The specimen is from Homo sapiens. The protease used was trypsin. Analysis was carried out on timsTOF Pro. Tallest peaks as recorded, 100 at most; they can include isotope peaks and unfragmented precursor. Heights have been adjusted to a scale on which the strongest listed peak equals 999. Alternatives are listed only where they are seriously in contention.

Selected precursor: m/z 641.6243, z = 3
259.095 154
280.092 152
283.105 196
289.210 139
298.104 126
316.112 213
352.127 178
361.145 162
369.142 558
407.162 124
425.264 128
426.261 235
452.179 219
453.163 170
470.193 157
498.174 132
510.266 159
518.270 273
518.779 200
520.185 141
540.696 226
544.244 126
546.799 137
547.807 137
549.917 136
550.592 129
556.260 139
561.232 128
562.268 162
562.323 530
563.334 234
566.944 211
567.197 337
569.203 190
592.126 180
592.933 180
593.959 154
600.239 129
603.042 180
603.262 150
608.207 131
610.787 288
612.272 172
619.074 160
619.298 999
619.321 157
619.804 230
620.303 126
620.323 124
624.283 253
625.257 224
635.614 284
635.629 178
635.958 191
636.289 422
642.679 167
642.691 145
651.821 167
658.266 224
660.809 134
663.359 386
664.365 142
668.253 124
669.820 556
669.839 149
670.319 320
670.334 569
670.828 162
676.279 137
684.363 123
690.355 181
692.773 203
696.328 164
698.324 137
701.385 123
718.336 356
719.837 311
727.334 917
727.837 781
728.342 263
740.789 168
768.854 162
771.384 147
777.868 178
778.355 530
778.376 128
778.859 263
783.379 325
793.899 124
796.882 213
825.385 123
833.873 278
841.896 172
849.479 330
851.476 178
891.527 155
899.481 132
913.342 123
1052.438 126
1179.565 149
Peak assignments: 425.264 y3, 562.323 y4, 663.359 y5, 849.479 y7, 518.270 y9^2+, 619.298 y11^2+, 669.820 y12^2+, 727.334 y13^2+, 777.868 y14^2+, 841.896 y15^2+, 369.142 b3, 470.193 b4, 610.787 y11-NH3^2+, 660.809 y12-H2O^2+, 718.336 y13-H2O^2+, 768.854 y14-H2O^2+, 452.179 b4-H2O, 453.163 b4-NH3, 567.197 b5-H2O, 668.253 b6-H2O, 740.789 b14-H2O^2+, 635.614 parent-H2O^3+, 619.804 y11^2+ M+1, 620.303 y11^2+ M+2, 664.365 y5 M+1, 670.319 y12^2+ M+1, 727.837 y13^2+ M+1, 728.342 y13^2+ M+2, 778.376 y14^2+ M+1
Shortlist:
1. (pyro)-EEQTDTSDGESVTHHIR, 0.70